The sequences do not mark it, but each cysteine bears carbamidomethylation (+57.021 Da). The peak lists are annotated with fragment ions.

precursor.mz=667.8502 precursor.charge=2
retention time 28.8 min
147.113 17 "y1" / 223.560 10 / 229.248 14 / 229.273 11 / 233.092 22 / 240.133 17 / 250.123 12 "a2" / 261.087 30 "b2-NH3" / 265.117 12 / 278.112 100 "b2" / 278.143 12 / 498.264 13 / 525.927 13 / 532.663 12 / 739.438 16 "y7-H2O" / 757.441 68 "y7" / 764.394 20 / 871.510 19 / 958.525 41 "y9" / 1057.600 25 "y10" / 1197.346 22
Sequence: YNVSNPTGELIK - high, 90%
PTMs: none
Chemical formula: C59H95N15O20
Monoisotopic mass: 1333.6878 Da
Backbone bonds with an ion: 4 of 11

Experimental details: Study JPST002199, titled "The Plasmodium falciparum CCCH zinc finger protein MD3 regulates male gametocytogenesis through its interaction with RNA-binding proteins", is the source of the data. Conditions of this sample: organism: Plasmodium falciparum. Digest: trypsin. Which fragmentation method? HCD.